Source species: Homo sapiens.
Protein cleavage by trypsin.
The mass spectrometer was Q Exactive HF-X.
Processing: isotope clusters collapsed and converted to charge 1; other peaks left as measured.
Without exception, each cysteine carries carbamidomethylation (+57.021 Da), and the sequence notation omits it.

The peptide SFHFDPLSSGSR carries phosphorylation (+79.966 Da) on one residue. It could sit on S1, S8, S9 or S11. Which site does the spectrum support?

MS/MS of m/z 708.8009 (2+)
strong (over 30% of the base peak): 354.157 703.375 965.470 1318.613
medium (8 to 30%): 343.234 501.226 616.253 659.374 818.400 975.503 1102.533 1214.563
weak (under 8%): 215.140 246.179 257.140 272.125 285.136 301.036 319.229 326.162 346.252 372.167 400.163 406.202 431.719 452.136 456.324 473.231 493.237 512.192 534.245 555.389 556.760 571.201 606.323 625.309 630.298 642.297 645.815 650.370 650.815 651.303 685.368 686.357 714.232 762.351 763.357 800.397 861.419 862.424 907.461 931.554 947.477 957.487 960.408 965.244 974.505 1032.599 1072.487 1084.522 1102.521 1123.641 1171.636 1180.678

Modification at S1 explains y(7) at 703.375, y(8) at 818.400 and y(9) at 965.470; modification at S8 does not. The signal assigned to y(7) at 703.375, y(8) at 818.400 and y(9) at 965.470 is compatible with S1 and not with S9. The assignment to S1 agrees with y(7) at 703.375, y(8) at 818.400 and y(9) at 965.470, while the assignment to S11 does not. The site of modification is S1; the peptide is S(ph)FHFDPLSSGSR.

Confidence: confident, 99%
Peak identities:
- y(4), 406.20
- y(5), 493.24
- y(6), 606.32
- y(7), 703.38
- y(8), 818.40
- y(9), 965.47
- y(10), 1102.53
- y(11)^2+, 625.31
- b(3), 452.14
- b(5), 714.23
- y(7)-18, 685.37
- y(7)-17, 686.36
- y(8)-18, 800.40
- y(10)-18, 1084.52
- b(3)-98, 354.16
- b(4)-98, 501.23
- b(5)-98, 616.25
- internal FH-28, 257.14
- internal FH, 285.14
- internal HFD, 400.16